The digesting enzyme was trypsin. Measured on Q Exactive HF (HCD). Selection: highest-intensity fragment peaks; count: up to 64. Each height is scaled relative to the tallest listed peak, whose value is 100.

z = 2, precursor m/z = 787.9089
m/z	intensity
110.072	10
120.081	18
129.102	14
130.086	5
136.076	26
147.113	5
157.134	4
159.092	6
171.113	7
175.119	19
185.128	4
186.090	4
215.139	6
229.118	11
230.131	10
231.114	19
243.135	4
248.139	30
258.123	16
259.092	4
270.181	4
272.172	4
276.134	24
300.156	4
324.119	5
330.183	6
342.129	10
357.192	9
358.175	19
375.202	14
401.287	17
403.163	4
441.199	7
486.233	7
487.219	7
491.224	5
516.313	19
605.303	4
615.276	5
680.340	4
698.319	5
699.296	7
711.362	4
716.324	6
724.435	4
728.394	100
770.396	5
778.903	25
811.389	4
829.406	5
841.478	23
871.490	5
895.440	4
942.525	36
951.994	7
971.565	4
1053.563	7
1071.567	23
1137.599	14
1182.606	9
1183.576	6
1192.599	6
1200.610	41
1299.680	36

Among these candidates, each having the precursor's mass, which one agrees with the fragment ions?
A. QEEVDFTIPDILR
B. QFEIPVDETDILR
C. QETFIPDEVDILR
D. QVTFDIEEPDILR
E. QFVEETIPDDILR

E. The matched b and y ions number 3 for A, 6 for B, 3 for C, 3 for D and 11 for E.

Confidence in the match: confident
Peak annotations:
- 175.119: y1
- 401.287: y3
- 516.313: y4
- 728.394: y6
- 841.478: y7
- 942.525: y8
- 1071.567: y9
- 1200.610: y10
- 1299.680: y11
- 276.134: b2
- 375.202: b3
- 711.362: y6-NH3
- 1053.563: y9-H2O
- 1182.606: y10-H2O
- 1183.576: y10-NH3
- 258.123: b2-H2O
- 357.192: b3-H2O
- 358.175: b3-NH3
- 486.233: b4-H2O
- 487.219: b4-NH3
- 615.276: b5-H2O
- 716.324: b6-H2O
- 829.406: b7-H2O
- 248.139: a2
- 778.903: prec-H2O++
- 215.139: TI internal
- 229.118: VE internal
- 259.092: EE internal
- 441.199: IPDD internal
- 120.081: immonium F